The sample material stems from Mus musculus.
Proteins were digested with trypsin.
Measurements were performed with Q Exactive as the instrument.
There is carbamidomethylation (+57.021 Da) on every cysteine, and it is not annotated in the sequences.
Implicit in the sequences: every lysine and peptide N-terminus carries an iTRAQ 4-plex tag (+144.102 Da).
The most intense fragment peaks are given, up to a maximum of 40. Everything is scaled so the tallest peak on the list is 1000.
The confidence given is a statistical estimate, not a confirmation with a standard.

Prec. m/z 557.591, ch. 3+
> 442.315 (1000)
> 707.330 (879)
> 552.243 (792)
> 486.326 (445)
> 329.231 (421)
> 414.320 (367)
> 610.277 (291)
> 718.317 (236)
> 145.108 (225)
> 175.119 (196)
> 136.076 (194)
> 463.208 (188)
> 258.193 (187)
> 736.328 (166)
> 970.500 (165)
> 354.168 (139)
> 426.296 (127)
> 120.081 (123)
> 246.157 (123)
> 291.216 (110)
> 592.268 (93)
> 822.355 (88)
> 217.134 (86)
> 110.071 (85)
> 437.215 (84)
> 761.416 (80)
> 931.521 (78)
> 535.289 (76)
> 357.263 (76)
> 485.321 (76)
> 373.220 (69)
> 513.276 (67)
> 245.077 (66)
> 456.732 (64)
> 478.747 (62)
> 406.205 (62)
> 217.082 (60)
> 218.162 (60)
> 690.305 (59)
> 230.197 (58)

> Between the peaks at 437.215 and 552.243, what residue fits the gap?
Here the gap is 115.028, a match for aspartate (D) with its residue mass of 115.027.

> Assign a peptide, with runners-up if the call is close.
YEDPSIDPFQCR [0.99]

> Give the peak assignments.
120.08 is imm(F), 136.08 is imm(Y), 145.11 is intact tag, 175.12 is y1, 217.08 is internal ED-CO, 245.08 is internal ED, 354.17 is y5++, 437.22 is b2, 463.21 is y3, 552.24 is b3, 592.27 is y4-H2O, 610.28 is y4, 690.31 is y5-NH3, 707.33 is y5, 718.32 is b5-H2O, 736.33 is b5, 822.36 is y6

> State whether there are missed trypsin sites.
Count: 0.